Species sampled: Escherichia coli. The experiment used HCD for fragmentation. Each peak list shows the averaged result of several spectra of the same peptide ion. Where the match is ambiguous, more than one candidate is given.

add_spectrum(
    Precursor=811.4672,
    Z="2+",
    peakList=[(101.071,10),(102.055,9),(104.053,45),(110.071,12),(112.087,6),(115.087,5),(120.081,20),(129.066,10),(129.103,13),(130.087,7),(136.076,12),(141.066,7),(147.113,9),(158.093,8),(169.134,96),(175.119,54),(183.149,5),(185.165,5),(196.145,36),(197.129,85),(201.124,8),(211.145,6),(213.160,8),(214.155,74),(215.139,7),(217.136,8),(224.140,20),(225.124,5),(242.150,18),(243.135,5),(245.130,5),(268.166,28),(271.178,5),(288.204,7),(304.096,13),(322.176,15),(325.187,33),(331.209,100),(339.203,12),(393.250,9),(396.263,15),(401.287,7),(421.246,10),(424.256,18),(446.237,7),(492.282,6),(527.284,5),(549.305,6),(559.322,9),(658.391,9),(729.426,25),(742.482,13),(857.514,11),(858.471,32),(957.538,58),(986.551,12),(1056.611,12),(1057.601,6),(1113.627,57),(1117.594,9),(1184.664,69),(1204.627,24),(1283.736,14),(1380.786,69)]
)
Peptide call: QLPVAGVVEAVIDGVR
Confidence in the match: very strong, 99%
Modifications: none | Chemical formula: C72H124N20O22 | Calculated monoisotopic mass: 1620.9199 Da | Order not shown by the fragments: Q1-L2, G14-V15
What each peak is: 101.071 a1, 102.055 Imm-E, 112.087 Imm-R-NH3, 129.066 internal AG, 158.093 y1-NH3, 169.134 internal PV-CO, 175.119 y1, 183.149 internal LP-CO, 185.165 internal VI-CO, 197.129 internal PV, 211.145 internal LP, 213.160 internal VI, 214.155 a2, 224.140 b2-H2O, 225.124 b2-NH3, 242.150 b2, 268.166 internal PVA, 322.176 b3-NH3, 325.187 internal PVAG, 331.209 y3, 339.203 b3, 421.246 b4-NH3, 424.256 internal PVAGV, 446.237 y4, 492.282 b5-NH3, 549.305 b6-NH3, 559.322 y5, 658.391 y6, 729.426 y7, 858.471 y8, 957.538 y9, 1056.611 y10, 1057.601 y10 M+1, 1113.627 y11, 1184.664 y12, 1283.736 y13, 1380.786 y14